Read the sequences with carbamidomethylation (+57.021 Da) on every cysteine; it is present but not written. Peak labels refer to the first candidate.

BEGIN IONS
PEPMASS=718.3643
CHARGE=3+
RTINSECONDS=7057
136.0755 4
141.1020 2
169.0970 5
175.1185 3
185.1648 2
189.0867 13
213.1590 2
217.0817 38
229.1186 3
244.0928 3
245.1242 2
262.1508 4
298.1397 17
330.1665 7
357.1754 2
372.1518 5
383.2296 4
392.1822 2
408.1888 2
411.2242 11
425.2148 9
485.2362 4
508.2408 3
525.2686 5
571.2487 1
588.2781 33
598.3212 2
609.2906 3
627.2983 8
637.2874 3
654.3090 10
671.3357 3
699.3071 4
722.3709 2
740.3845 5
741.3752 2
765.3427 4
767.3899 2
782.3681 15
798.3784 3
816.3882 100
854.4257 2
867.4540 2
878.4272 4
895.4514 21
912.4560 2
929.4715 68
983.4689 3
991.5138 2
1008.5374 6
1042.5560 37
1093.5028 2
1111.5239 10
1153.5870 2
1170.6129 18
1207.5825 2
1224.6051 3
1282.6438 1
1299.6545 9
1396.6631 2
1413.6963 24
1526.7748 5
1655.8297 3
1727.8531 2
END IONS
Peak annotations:
m/z 816.3882: y6
m/z 929.4715: y7
m/z 217.0817: b2
m/z 1042.5560: y8
m/z 588.2781: y4
m/z 1413.6963: y11
m/z 1170.6129: y9
m/z 298.1397: internal-PAE
m/z 189.0867: a2
m/z 411.2242: internal-ELPA
m/z 654.3090: internal-PAEINE
m/z 1111.5239: b10
m/z 1299.6545: y10
m/z 425.2148: y3
m/z 627.2983: b6
m/z 330.1665: b3
m/z 525.2686: internal-PAEIN
m/z 169.0970: internal-PA
m/z 372.1518: internal-NEQ
m/z 740.3845: b7
m/z 1526.7748: y12
m/z 485.2362: internal-INEQ
m/z 699.3071: y5-H2O
m/z 262.1508: y2
m/z 136.0755: imm. Y
m/z 798.3784: y6-H2O
m/z 175.1185: y1
m/z 609.2906: b6-H2O
m/z 1655.8297: y13
m/z 983.4689: b9
m/z 1224.6051: b11
m/z 244.0928: internal-NE
m/z 229.1186: internal-VE
m/z 1153.5870: y9-NH3
m/z 185.1648: internal-IV-CO
m/z 912.4560: y15^2
m/z 1207.5825: b11-NH3
m/z 1093.5028: b10-H2O
m/z 1396.6631: y11-NH3
m/z 357.1754: internal-EIN
m/z 141.1020: internal-PA-CO
m/z 408.1888: y3-NH3
m/z 722.3709: b7-H2O
m/z 854.4257: b8
m/z 213.1590: internal-IV
m/z 245.1242: y2-NH3
m/z 392.1822: internal-VEY
m/z 571.2487: y4-NH3
m/z 1282.6438: y10-NH3
Candidate: SELPAEINEQLIVEYYSR
Match confidence: 0.99
Competing matches: none close
PTMs: none | Molecular formula: C96H149N23O33 | Bonds covered: 14 of 17 | From protein: Small ribosomal subunit protein uS4 (rpsD, P66562) | Order not shown by the fragments: S1-E2, P4-A5, V13-E14

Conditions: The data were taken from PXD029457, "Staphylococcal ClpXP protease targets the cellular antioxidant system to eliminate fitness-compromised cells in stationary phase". Source organism: Staphylococcus aureus. Digestion: trypsin. Run on Orbitrap Fusion Lumos.